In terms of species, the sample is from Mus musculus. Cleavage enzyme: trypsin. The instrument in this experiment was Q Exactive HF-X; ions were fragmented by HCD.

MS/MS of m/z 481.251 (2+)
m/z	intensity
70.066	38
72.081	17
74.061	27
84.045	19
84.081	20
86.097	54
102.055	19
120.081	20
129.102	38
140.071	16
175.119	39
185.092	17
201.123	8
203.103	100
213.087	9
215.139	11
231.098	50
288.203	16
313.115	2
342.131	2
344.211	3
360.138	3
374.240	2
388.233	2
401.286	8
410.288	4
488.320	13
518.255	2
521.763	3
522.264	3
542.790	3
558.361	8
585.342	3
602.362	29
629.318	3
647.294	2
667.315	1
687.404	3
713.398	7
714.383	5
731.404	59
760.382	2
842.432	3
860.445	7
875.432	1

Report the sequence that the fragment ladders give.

Precursor m/z = 481.251, charge = 2+, neutral mass = 960.487 Da.

With water plus a proton (19.018) as the starting point, the y ladder from the C-terminus reads:
y1 175.119: +156.101 = R
y2 288.203: +113.084 = L/I
y3 401.286: +113.083 = L/I
y4 488.320: +87.034 = S
y5 602.362: +114.042 = N
y6 731.404: +129.042 = E
y7 860.445: +129.041 = E
Between the last y ion and the whole peptide (MH+): 101.05 = T

From a start of one proton (1.007), the b ions read from the N-terminal end:
b2 231.098: +230.091 = a mass that would fit E + T, or M + V
b3 360.138: +129.040 = E

The match is the peptide TEENSLIR. Its calculated mass is 960.488 Da. Caveat: nothing in these steps tells L from I.

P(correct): 99%
Interpreted peaks: y1 at 175.119, y2 at 288.203, y3 at 401.286, y4 at 488.320, y5 at 602.362, y6 at 731.404, y7 at 860.445, b2 at 231.098, b3 at 360.138, y6-H2O at 713.398, y6-NH3 at 714.383, y7-H2O at 842.432, b2-H2O at 213.087, b3-H2O at 342.131, a1 at 74.061, a2 at 203.103, internal SL at 201.123, E-H2O immonium at 84.045, L/I immonium at 86.097, E immonium at 102.055